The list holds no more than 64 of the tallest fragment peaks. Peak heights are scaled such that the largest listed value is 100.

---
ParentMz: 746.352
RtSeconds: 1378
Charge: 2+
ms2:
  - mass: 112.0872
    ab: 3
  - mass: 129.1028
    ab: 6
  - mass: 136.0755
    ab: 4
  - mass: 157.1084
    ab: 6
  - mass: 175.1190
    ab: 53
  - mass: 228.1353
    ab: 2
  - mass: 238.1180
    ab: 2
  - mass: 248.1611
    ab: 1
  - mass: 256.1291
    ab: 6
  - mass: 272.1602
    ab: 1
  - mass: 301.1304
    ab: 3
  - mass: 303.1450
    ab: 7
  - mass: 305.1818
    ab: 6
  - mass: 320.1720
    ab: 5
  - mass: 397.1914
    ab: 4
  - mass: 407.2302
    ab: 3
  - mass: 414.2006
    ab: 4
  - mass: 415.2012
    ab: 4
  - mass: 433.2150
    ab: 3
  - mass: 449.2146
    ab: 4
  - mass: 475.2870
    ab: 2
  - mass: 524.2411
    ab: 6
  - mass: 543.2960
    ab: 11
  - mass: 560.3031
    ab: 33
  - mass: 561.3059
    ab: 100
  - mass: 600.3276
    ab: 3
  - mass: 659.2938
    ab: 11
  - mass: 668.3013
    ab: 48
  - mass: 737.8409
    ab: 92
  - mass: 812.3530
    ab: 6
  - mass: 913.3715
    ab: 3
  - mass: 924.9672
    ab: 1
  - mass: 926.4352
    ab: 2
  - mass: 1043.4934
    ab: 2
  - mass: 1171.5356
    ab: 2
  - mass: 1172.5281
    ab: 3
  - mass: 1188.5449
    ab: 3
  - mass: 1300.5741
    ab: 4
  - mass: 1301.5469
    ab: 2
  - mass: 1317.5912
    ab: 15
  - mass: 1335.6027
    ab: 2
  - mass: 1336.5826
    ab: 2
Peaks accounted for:
y1	175.12
y4	524.24
y8	1043.49
y9	1172.53
b2	320.17
b3	449.21
b6	812.35
b9	1188.54
b10	1317.59
b10²⁺	659.29
y1-H2O	157.11
b2-NH3	303.15
b9-NH3	1171.54
b10-NH3	1300.57
prec-NH3²⁺	737.84
immonium R-NH3	112.09
immonium Y	136.08
Peptide: YREYAERGYER
Estimated probability: 99%
Calculated monoisotopic mass: 1490.6902 Da | Intensity explained: 47% | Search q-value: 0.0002 | Species: Mus musculus | Precursor neutral mass: 1490.689 Da | Order not shown by the fragments: Y1-R2, Y4-E6, G8-Y9

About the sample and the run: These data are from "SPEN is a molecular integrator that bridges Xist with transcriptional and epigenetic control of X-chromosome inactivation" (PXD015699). Sample: Mus musculus. Sample conditions: material: nuclear extract; extract: GFP-trap immunoprecipitate. For digestion, trypsin was used. Precursors were fragmented using HCD; instrument: Q Exactive HF-X.